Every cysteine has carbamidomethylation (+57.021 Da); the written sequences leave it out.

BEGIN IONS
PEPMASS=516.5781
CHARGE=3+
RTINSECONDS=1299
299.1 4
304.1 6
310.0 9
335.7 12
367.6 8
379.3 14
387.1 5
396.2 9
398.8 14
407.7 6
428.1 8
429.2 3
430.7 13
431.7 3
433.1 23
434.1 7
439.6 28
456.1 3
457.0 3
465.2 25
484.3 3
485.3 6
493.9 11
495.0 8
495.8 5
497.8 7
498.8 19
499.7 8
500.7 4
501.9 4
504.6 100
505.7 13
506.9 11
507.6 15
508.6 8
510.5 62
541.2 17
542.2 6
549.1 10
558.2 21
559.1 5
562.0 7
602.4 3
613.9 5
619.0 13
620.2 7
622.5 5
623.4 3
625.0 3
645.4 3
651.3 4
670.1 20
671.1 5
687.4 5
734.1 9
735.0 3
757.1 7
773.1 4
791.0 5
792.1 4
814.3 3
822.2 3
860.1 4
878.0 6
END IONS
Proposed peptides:
* KAVEIESGDGEEER | 0.99
Formula: C62H102N18O28 | Share of listed intensity explained: 66% | Bond coverage: 10 of 13 | Observed mass: 1546.712 Da | Order taken from the database: K1-V3, E13-R14
Fragment assignments: 299.1: b3 | 304.1: y2 | 310.0: y5²⁺ | 335.7: b6²⁺ | 367.6: y6²⁺ | 379.3: b7²⁺ | 396.2: y7²⁺ | 407.7: b8²⁺ | 428.1: b4 | 429.2: b4 M+1 | 433.1: y3 | 434.1: y3 M+1 | 439.6: y8²⁺ | 465.2: b9²⁺ | 493.9: b10²⁺ | 504.6: y9²⁺ | 510.5: prec-H2O³⁺ | 541.2: b5 | 542.2: b5 M+1 | 549.1: b11-H2O²⁺ | 558.2: b11²⁺ | 562.0: y4 | 619.0: y5 | 670.1: b6 | 671.1: b6 M+1 | 734.1: y6 | 735.0: y6 M+1 | 814.3: b8

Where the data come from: Protein digestion was performed with trypsin. Fragmentation | CID. The fragment scans are low resolution (about ±0.5 m/z).